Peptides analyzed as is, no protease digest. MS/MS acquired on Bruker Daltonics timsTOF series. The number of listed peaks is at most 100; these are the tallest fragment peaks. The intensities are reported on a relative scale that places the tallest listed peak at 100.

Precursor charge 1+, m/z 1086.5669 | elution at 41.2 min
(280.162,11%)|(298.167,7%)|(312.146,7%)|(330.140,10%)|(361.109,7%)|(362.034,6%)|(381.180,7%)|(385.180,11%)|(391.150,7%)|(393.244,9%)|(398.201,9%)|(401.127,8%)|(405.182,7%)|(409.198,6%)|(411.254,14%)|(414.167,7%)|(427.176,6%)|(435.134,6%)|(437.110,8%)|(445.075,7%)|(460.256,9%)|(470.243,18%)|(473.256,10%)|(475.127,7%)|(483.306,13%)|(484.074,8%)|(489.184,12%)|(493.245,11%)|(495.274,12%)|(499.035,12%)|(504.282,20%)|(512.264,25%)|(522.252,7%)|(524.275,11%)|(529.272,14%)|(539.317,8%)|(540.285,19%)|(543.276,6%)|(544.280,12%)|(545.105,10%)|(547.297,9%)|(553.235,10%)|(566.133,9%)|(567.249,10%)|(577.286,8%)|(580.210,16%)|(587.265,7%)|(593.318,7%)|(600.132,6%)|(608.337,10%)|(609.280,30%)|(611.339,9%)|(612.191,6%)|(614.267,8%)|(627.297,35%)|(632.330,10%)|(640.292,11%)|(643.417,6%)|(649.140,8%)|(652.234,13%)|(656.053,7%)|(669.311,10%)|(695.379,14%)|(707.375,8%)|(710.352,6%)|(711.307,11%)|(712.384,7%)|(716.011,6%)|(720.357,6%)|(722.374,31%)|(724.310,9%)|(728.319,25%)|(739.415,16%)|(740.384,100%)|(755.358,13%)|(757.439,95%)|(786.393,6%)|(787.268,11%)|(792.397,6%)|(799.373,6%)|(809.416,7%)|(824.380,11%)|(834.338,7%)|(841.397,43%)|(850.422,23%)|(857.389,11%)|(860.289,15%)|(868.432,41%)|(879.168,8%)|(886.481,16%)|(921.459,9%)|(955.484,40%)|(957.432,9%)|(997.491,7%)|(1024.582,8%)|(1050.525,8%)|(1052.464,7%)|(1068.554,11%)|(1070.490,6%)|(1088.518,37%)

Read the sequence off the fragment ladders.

The neutral mass calculated from the precursor m/z 1086.5669 and charge 1+ is 1085.560 Da.

For the y series, read from the C-terminus and start from water plus a proton (19.018):
y? 547.297: +528.279 = an unread stretch
y? 757.439: +210.142 = a gap that may be L/I + P (this step gives no order)
y? 886.481: +129.042 = E
Beyond the last y ion, up to the whole peptide (MH+): 200.09 = a gap that may be A + E (this step gives no order)

The b series is read from the N-terminus and starts from a proton (1.007):
b? 330.140: +329.133 = an unread stretch
b? 427.176: +97.036 = P
b? 627.297: +200.121 = a gap that may be L/I + S, or T + V (this step gives no order)
b? 740.384: +113.087 = L/I
b? 868.432: +128.048 = Q
b? 955.484: +87.052 = S
End of the b ladder to MH+ - H2O: 113.07 = L/I

The complement of y 547.297 lies 113.10 from b 427.176: L/I
The complement of y 547.297 lies 87.02 from b 627.297: S

These singly charged ions give only part of the sequence: (200.09 Da)EPLSLQSL. L stands for leucine or isoleucine, which have the same mass.

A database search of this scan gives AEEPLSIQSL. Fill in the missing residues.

200.09 Da is AE, whose residues add up to 200.080.
Total: 1085.560 Da calculated, 1085.560 Da from the precursor.

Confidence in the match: firm
Ion assignments: 460.256 y4; 547.297 y5; 757.439 y7; 886.481 y8; 330.140 b3; 427.176 b4; 540.285 b5; 627.297 b6; 740.384 b7; 868.432 b8; 955.484 b9; 739.415 y7-H2O; 997.491 y9-H2O; 522.252 b5-H2O; 609.280 b6-H2O; 722.374 b7-H2O; 850.422 b8-H2O; 512.264 a5; 712.384 a7; 1068.554 prec-H2O; 411.254 int. PLSI; 539.317 int. PLSIQ